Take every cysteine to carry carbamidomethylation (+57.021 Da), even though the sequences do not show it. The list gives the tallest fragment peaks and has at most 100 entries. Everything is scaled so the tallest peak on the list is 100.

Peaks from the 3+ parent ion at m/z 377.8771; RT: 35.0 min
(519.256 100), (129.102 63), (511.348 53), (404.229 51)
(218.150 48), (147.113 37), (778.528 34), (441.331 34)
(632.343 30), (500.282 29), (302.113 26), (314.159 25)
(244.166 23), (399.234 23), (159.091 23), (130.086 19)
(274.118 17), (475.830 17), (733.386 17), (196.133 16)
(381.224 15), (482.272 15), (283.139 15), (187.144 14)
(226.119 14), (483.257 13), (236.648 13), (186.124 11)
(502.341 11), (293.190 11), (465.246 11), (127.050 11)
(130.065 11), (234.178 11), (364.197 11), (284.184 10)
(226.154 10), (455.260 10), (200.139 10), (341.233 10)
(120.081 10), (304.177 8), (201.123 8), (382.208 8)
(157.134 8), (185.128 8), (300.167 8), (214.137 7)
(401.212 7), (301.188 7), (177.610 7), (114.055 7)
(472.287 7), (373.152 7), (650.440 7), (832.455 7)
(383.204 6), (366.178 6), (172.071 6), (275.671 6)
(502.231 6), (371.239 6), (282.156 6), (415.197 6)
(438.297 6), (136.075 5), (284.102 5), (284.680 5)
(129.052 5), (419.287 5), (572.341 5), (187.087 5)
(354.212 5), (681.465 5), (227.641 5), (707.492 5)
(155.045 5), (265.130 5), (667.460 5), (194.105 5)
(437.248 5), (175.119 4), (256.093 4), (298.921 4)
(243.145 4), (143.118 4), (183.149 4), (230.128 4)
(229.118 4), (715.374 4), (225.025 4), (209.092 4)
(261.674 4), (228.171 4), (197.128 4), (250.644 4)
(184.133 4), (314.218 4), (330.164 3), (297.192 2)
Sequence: GNKVTLDWAK
Confidence: 99%
Mass error: +0.9 ppm
Intensity explained: 53%
Cleavages seen: 8 of 9
Measured neutral mass: 1130.609 Da
Order taken from the database: G1-N2
Annotated peaks: y1-H2O (129.102), y1-NH3 (130.086), y1 (147.113), b2-NH3 (155.045), imm. W (159.091), b2 (172.071), y3-NH3++ (194.105), y2-H2O (200.139), y2-NH3 (201.123), y2 (218.150), int(KV) (228.171), int(LD) (229.118), int(NK) (243.145), b5++ (250.644), int(DW-CO) (274.118), b3-H2O (282.156), b3-NH3 (283.139), b3 (300.167), int(DW) (302.113), int(TLD) (330.164), a4 (371.239), int(DWA) (373.152), b4-H2O (381.224), b4-NH3 (382.208), b4 (399.234), y3 (404.229), int(LDW) (415.197), a5 (472.287), b5-H2O (482.272), b5-NH3 (483.257), b5 (500.282), y4-NH3 (502.231), y4 (519.256), y5 (632.343), y6-H2O (715.374), y6 (733.386), y7 (832.455)

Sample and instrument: Source organism: Homo sapiens. Fragmentation used: HCD.